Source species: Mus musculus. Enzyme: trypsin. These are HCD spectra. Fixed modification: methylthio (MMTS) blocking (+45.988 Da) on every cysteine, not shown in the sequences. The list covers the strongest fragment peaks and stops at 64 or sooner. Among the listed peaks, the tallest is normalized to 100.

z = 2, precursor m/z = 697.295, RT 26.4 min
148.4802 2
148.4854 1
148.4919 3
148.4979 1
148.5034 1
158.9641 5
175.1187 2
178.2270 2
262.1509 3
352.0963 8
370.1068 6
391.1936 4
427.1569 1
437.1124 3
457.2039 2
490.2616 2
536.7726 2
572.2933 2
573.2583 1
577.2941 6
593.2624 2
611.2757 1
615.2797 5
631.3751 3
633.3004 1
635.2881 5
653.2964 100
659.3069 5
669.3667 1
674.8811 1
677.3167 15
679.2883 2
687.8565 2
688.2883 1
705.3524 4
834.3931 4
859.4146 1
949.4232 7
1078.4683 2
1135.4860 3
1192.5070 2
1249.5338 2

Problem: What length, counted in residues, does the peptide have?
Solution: Its length is 14 residues.

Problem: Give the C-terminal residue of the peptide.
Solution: R (arginine).

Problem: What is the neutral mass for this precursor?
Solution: It is 1392.575 Da, since (m/z − 1.00728) × 2 gives that value.

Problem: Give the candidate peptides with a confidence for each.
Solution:
  GSGGGEDEQSVESR, 0.99

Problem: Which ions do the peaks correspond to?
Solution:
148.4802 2 unassigned
148.4854 1 unassigned
148.4919 3 unassigned
148.4979 1 unassigned
148.5034 1 unassigned
158.9641 5 unassigned
175.1187 2 y1
178.2270 2 unassigned
262.1509 3 y2
352.0963 8 unassigned
370.1068 6 unassigned
391.1936 4 y3
427.1569 1 b6-H2O
437.1124 3 unassigned
457.2039 2 unassigned
490.2616 2 y4
536.7726 2 unassigned
572.2933 2 unassigned
573.2583 1 unassigned
577.2941 6 y5
593.2624 2 unassigned
611.2757 1 unassigned
615.2797 5 unassigned
631.3751 3 unassigned
633.3004 1 unassigned
635.2881 5 unassigned
653.2964 100 unassigned
659.3069 5 unassigned
669.3667 1 unassigned
674.8811 1 unassigned
677.3167 15 unassigned
679.2883 2 unassigned
687.8565 2 unassigned
688.2883 1 prec-H2O^2
705.3524 4 y6
834.3931 4 y7
859.4146 1 unassigned
949.4232 7 y8
1078.4683 2 y9
1135.4860 3 y10
1192.5070 2 y11
1249.5338 2 y12

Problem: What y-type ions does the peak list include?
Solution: y1, y2, y3, y4, y5, y6, y7, y8, y9, y10, y11 and y12.

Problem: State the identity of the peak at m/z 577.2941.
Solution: It is y5 at m/z 577.2941: the last 5 residues (SVESR), charge 1+.